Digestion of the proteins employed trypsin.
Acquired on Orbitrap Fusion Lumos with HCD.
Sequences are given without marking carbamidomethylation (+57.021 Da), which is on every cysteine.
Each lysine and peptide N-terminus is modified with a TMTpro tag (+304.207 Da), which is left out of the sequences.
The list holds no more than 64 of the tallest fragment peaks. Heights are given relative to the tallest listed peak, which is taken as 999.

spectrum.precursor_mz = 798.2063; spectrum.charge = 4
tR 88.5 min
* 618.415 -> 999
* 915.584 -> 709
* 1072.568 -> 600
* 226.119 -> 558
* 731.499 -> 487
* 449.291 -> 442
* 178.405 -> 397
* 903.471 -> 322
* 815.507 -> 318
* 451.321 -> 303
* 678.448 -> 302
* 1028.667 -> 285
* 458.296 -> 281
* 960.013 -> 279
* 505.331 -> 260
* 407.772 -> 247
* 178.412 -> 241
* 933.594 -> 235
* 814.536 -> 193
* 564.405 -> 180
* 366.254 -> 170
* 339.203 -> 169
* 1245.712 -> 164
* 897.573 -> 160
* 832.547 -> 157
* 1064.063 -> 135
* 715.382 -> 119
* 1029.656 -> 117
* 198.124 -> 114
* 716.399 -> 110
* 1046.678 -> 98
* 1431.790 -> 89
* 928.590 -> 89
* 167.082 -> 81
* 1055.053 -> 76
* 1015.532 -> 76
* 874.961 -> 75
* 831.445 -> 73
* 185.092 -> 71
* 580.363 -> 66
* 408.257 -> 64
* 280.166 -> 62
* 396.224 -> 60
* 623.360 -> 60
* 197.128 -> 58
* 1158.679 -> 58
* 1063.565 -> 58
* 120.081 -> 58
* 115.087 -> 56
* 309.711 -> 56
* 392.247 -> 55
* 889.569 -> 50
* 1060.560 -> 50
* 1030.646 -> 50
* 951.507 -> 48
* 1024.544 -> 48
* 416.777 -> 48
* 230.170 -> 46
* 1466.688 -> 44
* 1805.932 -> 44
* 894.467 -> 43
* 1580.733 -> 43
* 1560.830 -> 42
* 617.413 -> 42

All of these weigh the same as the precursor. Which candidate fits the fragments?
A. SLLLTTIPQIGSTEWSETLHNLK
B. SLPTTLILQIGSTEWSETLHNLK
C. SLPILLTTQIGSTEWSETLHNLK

Choose A, SLLLTTIPQIGSTEWSETLHNLK. Matched b and y ions by option: 26 for A, 21 for B and 20 for C.

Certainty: 0.99
Labelled peaks:
- 198.124: int(PQ-CO)
- 226.119: int(PQ)
- 339.203: int(IPQ)
- 392.247: b1
- 396.224: int(PQIG)
- 408.257: y4++
- 451.321: y1
- 505.331: b2
- 564.405: y2
- 618.415: b3
- 623.360: y8++
- 678.448: y3
- 715.382: y16+++
- 716.399: y9++
- 731.499: b4
- 814.536: b5-H2O
- 815.507: y4
- 831.445: y11++
- 832.547: b5
- 874.961: y12++
- 894.467: y13-H2O++
- 903.471: y13++
- 915.584: b6-H2O
- 928.590: y5
- 933.594: b6
- 951.507: y14-NH3++
- 960.013: y14++
- 1015.532: y15-NH3++
- 1028.667: b7-H2O
- 1046.678: b7
- 1063.565: y16-H2O++
- 1064.063: y16-NH3++
- 1072.568: y16++
- 1158.679: y7
- 1245.712: y8
- 1431.790: y9
- 1560.830: y10
- 1805.932: y13